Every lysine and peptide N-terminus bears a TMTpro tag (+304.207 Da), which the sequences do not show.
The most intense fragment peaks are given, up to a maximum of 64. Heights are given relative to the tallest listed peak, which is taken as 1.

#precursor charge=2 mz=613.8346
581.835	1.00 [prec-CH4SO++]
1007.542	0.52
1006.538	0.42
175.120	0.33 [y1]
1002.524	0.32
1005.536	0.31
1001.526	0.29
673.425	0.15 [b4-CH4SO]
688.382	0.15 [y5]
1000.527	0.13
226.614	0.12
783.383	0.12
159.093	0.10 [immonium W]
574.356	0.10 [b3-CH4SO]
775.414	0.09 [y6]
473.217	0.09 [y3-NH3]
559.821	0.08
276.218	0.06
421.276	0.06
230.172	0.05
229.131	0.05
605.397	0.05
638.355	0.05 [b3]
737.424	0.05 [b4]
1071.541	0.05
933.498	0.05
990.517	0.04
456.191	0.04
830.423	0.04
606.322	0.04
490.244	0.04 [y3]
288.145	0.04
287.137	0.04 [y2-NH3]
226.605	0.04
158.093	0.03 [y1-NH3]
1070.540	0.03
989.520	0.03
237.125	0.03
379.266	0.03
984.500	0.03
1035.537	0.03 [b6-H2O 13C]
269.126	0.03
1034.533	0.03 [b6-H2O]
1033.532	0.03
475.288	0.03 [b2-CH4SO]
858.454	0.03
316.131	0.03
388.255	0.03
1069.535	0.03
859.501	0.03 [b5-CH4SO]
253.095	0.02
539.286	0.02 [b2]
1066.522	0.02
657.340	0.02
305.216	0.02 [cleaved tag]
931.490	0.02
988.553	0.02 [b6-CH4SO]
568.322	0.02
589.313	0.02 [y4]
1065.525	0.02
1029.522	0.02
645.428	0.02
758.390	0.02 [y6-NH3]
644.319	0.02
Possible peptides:
#1 M[Oxidation]SVVWER (confidence 0.99)
Formula: C48[13C]7H88N12[15N]2O15S
Share of listed intensity explained: 42%
Backbone bonds with an ion: 5 of 6
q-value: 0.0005
Protein match: Dihydropyrimidinase-related protein 5 (Dpysl5, Q9EQF6)
Residues the ladder does not order: W5-E6

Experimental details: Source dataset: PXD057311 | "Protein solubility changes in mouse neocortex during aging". Derived from Mus musculus. Neocortex tissue fractions run on short gels, in-gel trypsin digestion, TMT 18-plex labelling, pooling, basic pH reverse phase fractionation, nano C18 LC-MS/MS (90 min gradient) in data-dependent HCD mode on an Orbitrap. Recorded for this sample: run type: fraction series; material: neocortex; fraction: basic pH fraction 64. The enzyme used for digestion was trypsin. Recorded with HCD fragmentation (instrument: Orbitrap Exploris 480).